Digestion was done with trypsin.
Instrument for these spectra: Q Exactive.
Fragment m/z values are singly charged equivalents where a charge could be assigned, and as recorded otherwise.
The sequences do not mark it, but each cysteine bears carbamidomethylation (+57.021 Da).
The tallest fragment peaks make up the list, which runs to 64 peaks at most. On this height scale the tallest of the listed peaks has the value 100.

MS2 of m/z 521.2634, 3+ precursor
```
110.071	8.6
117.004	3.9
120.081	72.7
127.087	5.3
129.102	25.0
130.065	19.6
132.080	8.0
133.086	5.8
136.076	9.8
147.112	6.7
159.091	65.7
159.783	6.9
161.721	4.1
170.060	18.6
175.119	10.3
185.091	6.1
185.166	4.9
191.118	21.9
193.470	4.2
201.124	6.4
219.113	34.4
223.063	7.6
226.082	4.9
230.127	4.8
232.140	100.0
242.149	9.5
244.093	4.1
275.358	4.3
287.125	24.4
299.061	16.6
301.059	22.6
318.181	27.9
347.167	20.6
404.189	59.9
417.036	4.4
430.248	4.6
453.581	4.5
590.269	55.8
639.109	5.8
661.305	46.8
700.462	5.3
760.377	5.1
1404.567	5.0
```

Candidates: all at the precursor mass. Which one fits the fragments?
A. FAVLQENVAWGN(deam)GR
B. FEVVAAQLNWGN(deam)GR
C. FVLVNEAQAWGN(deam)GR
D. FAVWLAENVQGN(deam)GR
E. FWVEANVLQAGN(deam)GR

FAVLQENVAWGN(deam)GR, listed as A. Per candidate, the matched b and y ions number 9 for A, 5 for B, 6 for C, 6 for D and 4 for E.

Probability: 0.99
Peak labels:
120.08	imm. F
159.09	imm. W
175.12	y1
191.12	a2
219.11	b2
226.08	internal EN-H2O
232.14	y2
242.15	internal LQ
244.09	internal EN
287.13	y5-NH3++
318.18	b3
347.17	y3
404.19	y4
590.27	y5
661.31	y6
760.38	y7